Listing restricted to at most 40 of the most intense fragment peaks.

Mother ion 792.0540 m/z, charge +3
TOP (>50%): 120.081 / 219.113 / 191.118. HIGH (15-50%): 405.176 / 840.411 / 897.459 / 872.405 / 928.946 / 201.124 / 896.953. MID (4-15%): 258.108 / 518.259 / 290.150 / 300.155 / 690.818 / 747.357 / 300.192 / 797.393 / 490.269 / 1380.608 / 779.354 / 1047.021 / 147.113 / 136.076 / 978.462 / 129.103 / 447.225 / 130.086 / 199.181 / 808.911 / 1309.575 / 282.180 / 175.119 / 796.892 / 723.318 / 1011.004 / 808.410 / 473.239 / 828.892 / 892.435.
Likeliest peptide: FAADIISVLAM[+15.9949]TM[+15.9949]SGEREC[+57.0215]LK
Est. probability: 0.90
Formula: C100H168N26O34S3; Monoisotopic mass: 2373.1378 Da; Mass error: +1.0 ppm; Share of listed intensity explained: 81%; Backbone bonds with an ion: 9 of 20; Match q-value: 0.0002; Protein: 26S proteasome non-ATPase regulatory subunit 2 (PSMD2, Q13200); Protein positions: 121-141; Protein's organism: Homo sapiens
Fragment assignments: 147.11 [y1] | 978.46 [y8] | 779.35 [y13 2+] | 828.89 [y14 2+] | 872.41 [y15 2+] | 928.95 [y16 2+] | 219.11 [b2] | 290.15 [b3] | 405.18 [b4] | 518.26 [b5] | 129.10 [y1-H2O] | 130.09 [y1-NH3] | 747.36 [y13-CH4SO 2+] | 796.89 [y14-CH4SO 2+] | 840.41 [y15-CH4SO 2+] | 896.95 [y16-CH4SO 2+] | 191.12 [a2] | 201.12 [IS internal] | 258.11 [AAD internal] | 282.18 [ISV-H2O internal] | 300.16 [ADI internal] | 300.19 [ISV internal] | 120.08 [imm F] | 897.46 [y16-CH4SO 2+ iso1]

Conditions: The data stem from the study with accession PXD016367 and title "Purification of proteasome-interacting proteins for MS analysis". Origin (species): Homo sapiens. Sample details: strain: HCT116; material: cells; genotype: PSMD6-EGFP-3xFLAG knock-in (homozygous); treatment: formaldehyde cross-linking 0.2%; extract: anti-FLAG pull-down, FLAG peptide elution. Proteins were digested with trypsin. The instrument was Q Exactive, and the fragmentation method was HCD.